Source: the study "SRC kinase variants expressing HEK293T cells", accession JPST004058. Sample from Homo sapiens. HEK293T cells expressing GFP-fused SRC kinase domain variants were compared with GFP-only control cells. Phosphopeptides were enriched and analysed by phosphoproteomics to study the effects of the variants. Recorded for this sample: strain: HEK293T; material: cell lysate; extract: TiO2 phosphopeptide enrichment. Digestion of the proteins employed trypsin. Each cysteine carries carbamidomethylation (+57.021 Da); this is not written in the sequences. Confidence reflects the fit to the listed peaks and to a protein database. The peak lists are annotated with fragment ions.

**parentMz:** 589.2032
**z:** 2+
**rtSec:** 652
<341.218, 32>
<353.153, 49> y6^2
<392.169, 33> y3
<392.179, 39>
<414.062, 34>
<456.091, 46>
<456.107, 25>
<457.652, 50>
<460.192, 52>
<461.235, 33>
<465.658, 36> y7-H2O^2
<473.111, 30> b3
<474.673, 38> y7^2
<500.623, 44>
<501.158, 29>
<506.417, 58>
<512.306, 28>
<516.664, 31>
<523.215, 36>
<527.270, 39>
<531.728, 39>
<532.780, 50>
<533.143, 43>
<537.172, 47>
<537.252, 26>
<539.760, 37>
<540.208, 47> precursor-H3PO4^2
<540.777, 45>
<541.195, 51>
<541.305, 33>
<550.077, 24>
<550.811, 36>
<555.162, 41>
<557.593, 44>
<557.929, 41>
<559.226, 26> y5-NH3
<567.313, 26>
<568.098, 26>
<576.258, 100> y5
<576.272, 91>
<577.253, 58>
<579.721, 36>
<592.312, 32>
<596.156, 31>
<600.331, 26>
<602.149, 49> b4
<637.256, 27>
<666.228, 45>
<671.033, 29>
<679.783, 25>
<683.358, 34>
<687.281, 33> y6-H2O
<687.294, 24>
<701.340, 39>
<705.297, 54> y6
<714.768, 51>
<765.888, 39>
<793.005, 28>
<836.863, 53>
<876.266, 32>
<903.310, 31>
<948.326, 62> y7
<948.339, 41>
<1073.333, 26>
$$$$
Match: NDY[Phospho]EPSCGR
Posterior probability: 99%
Other candidates: none close
Elemental formula: C43H65N14O21PS; Calculated monoisotopic mass: 1176.3907 Da; Error: +1.0 ppm; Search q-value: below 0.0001; Source protein: Bromodomain and WD repeat-containing protein 3 (BRWD3, Q6RI45); Protein positions: 776-784; Organism: Homo sapiens; Observed mass: 1176.392 Da; Residues the ladder does not order: N1-D2, P5-S6, C7-R9